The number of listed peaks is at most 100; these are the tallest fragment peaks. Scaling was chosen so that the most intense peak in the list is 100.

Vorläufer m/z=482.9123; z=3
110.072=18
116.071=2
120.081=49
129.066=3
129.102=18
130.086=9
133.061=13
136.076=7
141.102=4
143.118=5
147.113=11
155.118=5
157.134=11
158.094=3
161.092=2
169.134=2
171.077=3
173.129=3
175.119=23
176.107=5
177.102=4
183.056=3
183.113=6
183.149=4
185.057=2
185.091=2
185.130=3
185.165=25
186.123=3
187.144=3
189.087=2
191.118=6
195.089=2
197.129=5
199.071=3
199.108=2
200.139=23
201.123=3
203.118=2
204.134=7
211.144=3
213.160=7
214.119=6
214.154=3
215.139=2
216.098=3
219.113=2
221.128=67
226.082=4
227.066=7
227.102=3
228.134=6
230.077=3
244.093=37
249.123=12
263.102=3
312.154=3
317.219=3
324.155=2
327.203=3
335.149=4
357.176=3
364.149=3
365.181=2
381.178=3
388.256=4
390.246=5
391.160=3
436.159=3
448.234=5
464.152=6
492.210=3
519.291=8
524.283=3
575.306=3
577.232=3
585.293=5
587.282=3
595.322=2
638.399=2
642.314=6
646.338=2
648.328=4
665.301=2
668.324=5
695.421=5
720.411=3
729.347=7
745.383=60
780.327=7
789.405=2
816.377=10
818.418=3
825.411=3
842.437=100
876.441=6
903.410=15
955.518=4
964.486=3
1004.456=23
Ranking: {"TFDQLPPEESKR": "secure"}
Chemical formula: C63H99N17O22 | Explained intensity: 51% | Bonds covered: 9 of 11 | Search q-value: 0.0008 | Observed mass: 1445.715 Da
Ion assignments: [(842.437, "y_7"), (221.128, "a_2"), (745.383, "y_6"), (120.081, "immonium F"), (244.093, "int. DQ"), (175.119, "y_1"), (249.123, "b_2"), (519.291, "y_4"), (668.324, "int. PPEESK"), (390.246, "y_3"), (648.328, "y_5"), (955.518, "y_8"), (183.149, "int. LP-CO"), (391.160, "int. FDQ"), (263.102, "int. FD"), (825.411, "y_7-NH3"), (364.149, "b_3"), (227.102, "int. PE"), (158.094, "y_1-NH3"), (211.144, "int. LP"), (587.282, "b_5-H2O"), (216.098, "int. DQ-CO"), (492.210, "b_4"), (357.176, "int. DQL"), (199.108, "int. PE-CO"), (324.155, "int. PPE")]

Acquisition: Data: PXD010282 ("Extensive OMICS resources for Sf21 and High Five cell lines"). Species listed for the study: Spodoptera frugiperda and Trichoplusia ni. The enzyme used for digestion was trypsin. Multiply charged fragments may be listed at their singly charged m/z, since the data were charge-deconvoluted.